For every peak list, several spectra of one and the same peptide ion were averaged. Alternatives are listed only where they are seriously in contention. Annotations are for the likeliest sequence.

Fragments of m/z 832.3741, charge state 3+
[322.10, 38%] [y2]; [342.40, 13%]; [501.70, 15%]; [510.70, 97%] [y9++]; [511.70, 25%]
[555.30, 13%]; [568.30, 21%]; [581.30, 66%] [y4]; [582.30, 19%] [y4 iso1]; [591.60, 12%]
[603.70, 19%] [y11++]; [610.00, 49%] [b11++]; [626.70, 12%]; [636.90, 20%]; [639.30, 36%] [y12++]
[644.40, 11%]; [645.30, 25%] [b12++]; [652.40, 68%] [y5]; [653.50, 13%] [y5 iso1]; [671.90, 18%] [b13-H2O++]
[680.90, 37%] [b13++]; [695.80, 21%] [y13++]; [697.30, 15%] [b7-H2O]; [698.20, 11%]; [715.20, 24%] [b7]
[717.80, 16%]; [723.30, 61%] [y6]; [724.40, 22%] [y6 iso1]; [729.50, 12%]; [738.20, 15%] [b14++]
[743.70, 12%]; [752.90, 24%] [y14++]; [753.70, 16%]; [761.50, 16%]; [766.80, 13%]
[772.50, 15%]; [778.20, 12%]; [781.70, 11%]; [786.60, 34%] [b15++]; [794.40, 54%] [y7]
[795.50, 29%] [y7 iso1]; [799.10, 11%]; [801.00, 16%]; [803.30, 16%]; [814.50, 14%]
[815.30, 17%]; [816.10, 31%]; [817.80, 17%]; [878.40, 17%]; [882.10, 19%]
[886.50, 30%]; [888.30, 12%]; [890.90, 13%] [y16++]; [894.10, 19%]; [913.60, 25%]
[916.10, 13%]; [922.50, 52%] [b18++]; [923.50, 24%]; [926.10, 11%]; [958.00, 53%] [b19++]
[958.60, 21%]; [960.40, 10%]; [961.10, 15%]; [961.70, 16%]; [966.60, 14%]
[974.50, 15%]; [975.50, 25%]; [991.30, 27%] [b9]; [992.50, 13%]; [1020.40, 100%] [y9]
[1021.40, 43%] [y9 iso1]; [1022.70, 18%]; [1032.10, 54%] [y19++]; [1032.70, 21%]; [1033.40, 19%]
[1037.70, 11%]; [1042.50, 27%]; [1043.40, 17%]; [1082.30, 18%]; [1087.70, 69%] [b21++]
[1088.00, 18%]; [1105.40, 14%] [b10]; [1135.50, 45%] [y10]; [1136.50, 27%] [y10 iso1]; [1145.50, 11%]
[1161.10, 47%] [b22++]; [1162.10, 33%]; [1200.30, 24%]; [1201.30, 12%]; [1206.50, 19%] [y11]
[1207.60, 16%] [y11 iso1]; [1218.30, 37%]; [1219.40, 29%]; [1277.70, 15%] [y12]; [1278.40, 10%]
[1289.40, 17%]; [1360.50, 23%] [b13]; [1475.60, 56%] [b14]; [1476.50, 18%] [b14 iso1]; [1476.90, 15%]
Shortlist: {"GNC(cam)TPNAEFNIAADPEAAAC(cam)VFR": "99%"}
Modified residues: carbamidomethylation on C3 and carbamidomethylation on C20; Elemental formula: C105H159N31O36S2; Calculated monoisotopic mass: 2494.1005 Da; Bonds covered: 15 of 22; Source protein: Non-specific ribonucleoside hydrolase RihC (rihC, P22564); Organism: Escherichia coli

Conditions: Species sampled: Escherichia coli. Fragmentation: CID. The fragment scans are low resolution (about ±0.5 m/z).